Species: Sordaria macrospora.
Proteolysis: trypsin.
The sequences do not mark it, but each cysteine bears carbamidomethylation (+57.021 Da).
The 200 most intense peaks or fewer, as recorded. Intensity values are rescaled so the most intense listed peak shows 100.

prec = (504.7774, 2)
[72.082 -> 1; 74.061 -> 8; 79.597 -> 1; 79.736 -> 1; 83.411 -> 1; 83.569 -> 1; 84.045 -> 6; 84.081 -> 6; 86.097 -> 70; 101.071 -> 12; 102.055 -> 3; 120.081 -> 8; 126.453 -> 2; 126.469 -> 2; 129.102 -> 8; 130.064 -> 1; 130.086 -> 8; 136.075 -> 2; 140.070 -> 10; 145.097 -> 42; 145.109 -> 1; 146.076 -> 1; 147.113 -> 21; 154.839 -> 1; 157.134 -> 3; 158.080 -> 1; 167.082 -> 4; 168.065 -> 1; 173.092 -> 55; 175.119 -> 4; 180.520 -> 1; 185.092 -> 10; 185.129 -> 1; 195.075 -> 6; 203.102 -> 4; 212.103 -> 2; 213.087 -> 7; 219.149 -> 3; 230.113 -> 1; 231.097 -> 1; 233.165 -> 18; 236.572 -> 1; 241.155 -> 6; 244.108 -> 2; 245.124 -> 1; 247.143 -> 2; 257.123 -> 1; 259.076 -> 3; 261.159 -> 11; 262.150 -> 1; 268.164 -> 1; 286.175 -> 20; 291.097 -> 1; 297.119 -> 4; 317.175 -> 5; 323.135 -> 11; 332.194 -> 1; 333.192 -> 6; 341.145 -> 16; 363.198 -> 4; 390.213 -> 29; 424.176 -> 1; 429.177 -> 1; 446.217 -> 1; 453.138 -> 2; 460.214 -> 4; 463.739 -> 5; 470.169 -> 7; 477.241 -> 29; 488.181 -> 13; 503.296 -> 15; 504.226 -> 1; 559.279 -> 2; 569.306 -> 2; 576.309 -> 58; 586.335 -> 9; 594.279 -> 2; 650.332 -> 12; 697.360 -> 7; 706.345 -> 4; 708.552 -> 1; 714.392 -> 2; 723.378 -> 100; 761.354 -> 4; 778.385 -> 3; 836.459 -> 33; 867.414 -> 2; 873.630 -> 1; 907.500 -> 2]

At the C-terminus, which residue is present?
R (arginine).

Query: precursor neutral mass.
1007.540 Da, found by subtracting 1.00728 from the m/z and multiplying the difference by 2.

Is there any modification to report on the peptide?
Modifications to report: none.

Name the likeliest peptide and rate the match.
1. TAIFVNTSR (confidence 99%)

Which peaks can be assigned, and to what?
723.378 (y6+), 86.097 (Imm-L/I), 576.309 (y5+), 173.092 (b2+), 145.097 (a2+), 836.459 (y7+), 477.241 (y4+), 286.175 (b3+), 233.165 (int. IF-CO), 261.159 (int. IF), 120.081 (Imm-F), 74.061 (a1+), 460.214 (y4-NH3+), 706.345 (y6-NH3+), 175.119 (y1+), 363.198 (y3+), 157.134 (int. AI-CO), 219.149 (int. FV-CO), 907.500 (y8+), 247.143 (int. FV), 559.279 (y5-NH3+), 185.129 (int. AI), 262.150 (y2+), 72.082 (Imm-V), 332.194 (int. AIF), 245.124 (y2-NH3+), 268.164 (b3-H2O+)